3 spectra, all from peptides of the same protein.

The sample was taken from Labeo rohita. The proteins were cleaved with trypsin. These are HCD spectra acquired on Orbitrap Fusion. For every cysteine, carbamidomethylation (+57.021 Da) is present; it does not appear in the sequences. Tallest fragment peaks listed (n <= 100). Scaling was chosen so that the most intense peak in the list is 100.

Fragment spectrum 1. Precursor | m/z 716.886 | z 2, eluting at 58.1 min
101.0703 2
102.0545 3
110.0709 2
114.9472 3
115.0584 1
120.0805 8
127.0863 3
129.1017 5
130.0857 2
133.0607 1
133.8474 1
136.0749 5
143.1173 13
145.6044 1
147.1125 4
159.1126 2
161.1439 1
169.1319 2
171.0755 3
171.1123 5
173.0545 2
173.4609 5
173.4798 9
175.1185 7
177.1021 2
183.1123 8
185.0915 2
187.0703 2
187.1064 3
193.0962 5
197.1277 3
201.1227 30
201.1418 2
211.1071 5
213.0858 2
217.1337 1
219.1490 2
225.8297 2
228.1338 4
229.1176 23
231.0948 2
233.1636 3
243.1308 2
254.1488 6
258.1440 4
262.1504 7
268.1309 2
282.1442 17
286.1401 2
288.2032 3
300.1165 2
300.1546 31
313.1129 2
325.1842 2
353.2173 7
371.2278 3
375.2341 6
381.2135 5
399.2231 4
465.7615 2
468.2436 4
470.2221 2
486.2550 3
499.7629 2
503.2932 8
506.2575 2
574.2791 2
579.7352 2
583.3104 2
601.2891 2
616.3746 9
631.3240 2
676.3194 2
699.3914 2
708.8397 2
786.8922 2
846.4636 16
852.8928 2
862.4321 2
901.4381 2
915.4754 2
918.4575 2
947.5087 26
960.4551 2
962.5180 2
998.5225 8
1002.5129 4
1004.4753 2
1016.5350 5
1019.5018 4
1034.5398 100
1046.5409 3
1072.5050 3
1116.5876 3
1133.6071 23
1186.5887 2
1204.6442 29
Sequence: EVAVSTETLQISR
Match confidence: almost certain, 99%
Next best: none
Peak labels: 101.0703 = immonium Q, 102.0545 = a1, 143.1173 = VA-CO internal, 159.1126 = VS-CO internal, 171.1123 = VA internal, 175.1185 = y1, 187.1064 = VS internal, 201.1227 = a2, 211.1071 = b2-H2O, 213.0858 = TE-H2O internal, 229.1176 = b2, 231.0948 = TE internal, 258.1440 = AVS internal, 262.1504 = y2, 282.1442 = b3-H2O, 300.1546 = b3, 371.2278 = a4, 375.2341 = y3, 381.2135 = b4-H2O, 399.2231 = b4, 468.2436 = b5-H2O, 486.2550 = b5, 503.2932 = y4, 616.3746 = y5, 846.4636 = y7, 947.5087 = y8, 1016.5350 = y9-H2O, 1034.5398 = y9, 1116.5876 = y10-NH3, 1133.6071 = y10, 1204.6442 = y11

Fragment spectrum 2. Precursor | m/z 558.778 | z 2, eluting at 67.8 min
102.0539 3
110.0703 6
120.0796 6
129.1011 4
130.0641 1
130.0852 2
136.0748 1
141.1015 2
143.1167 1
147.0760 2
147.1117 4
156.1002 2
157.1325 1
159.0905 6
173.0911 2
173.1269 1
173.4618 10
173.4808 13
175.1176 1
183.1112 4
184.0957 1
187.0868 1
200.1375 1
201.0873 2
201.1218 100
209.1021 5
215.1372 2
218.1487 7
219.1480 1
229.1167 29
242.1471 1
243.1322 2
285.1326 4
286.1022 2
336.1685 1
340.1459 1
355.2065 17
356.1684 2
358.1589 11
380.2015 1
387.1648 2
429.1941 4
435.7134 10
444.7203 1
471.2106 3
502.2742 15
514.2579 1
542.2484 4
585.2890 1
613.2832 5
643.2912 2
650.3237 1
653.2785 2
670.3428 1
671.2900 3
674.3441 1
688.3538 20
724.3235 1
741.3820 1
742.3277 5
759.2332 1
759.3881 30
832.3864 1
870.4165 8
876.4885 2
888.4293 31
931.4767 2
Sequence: DLEAWFHAK
Match confidence: almost certain, 99%
Next best: none
Peak labels: 102.0539 = immonium E, 110.0703 = immonium H, 120.0796 = immonium F, 129.1011 = y1-H2O, 130.0852 = y1-NH3, 147.1117 = y1, 159.0905 = immonium W, 173.0911 = EA-CO internal, 200.1375 = y2-H2O, 201.0873 = EA internal, 201.1218 = a2, 209.1021 = HA internal, 215.1372 = LE-CO internal, 218.1487 = y2, 229.1167 = b2, 243.1322 = LE internal, 285.1326 = FH internal, 336.1685 = y5-NH3^2, 340.1459 = b3-H2O, 355.2065 = y3, 356.1684 = FHA internal, 358.1589 = b3, 380.2015 = y6^2, 387.1648 = EAW internal, 429.1941 = b4, 435.7134 = y7-H2O^2, 444.7203 = y7^2, 471.2106 = WFH internal, 502.2742 = y4, 542.2484 = AWFH internal, 688.3538 = y5, 759.3881 = y6, 870.4165 = y7-H2O, 888.4293 = y7

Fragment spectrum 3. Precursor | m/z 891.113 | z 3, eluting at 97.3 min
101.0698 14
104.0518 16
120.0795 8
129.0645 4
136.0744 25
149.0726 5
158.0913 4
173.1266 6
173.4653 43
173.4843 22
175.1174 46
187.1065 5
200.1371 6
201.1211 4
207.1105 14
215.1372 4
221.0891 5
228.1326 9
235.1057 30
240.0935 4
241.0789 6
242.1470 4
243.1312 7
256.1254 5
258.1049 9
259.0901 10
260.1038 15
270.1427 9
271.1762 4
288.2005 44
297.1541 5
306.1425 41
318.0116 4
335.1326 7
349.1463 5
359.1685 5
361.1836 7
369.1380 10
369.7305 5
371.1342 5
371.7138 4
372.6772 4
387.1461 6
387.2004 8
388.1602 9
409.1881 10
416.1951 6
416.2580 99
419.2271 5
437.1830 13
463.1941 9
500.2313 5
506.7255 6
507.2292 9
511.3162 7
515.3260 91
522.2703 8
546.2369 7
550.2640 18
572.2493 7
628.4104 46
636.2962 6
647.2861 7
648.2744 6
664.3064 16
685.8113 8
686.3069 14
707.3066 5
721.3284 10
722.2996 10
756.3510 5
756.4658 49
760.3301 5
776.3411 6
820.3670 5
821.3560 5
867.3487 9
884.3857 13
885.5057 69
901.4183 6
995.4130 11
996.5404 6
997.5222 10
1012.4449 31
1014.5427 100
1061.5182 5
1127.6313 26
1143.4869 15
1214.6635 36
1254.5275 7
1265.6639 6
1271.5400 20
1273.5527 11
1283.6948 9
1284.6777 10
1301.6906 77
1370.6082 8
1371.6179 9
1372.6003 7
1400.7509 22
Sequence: YAAMLNGYQMQVSSLEEQLVQLR
Match confidence: almost certain, 99%
Next best: none
Peak labels: 101.0698 = immonium Q, 104.0518 = immonium M, 136.0744 = immonium Y, 158.0913 = y1-NH3, 173.1266 = SL-CO internal, 175.1174 = y1, 187.1065 = VS internal, 200.1371 = LN-CO internal, 201.1211 = SL internal, 207.1105 = a2, 215.1372 = LE-CO internal, 221.0891 = GY internal, 228.1326 = LN internal, 235.1057 = b2, 240.0935 = EQ-H2O internal, 241.0789 = EE-H2O internal, 242.1470 = QL internal, 243.1312 = LE internal, 258.1049 = EQ internal, 259.0901 = EE internal, 260.1038 = QM internal, 271.1762 = y2-NH3, 288.2005 = y2, 306.1425 = b3, 335.1326 = NGY internal, 349.1463 = GYQ internal, 359.1685 = MLN internal, 369.1380 = EEQ-H2O internal, 387.1461 = EEQ internal, 387.2004 = AAML internal, 388.1602 = QMQ internal, 409.1881 = a4, 416.1951 = MLNG internal, 416.2580 = y3, 437.1830 = b4, 500.2313 = LEEQ internal, 515.3260 = y4, 522.2703 = a5, 550.2640 = b5, 628.4104 = y5, 647.2861 = b6-NH3, 664.3064 = b6, 721.3284 = b7, 756.4658 = y6, 884.3857 = b8, 885.5057 = y7, 995.4130 = b9-NH3, 996.5404 = y8-H2O, 997.5222 = y8-NH3, 1012.4449 = b9, 1014.5427 = y8, 1061.5182 = y18^2, 1127.6313 = y9, 1143.4869 = b10, 1214.6635 = y10, 1254.5275 = b11-NH3, 1271.5400 = b11, 1283.6948 = y11-H2O, 1284.6777 = y11-NH3, 1301.6906 = y11, 1370.6082 = b12, 1371.6179 = b12 13C, 1400.7509 = y12

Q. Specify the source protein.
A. Type I cytoskeletal 13-like protein (ROHU_035635, A0A498LA53).

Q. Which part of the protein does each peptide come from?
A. DLEAWFHAK (267-275), EVAVSTETLQISR (282-294), YAAMLNGYQMQVSSLEEQLVQLR (332-354).

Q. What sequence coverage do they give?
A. That is 45 of 434 residues, so 10%.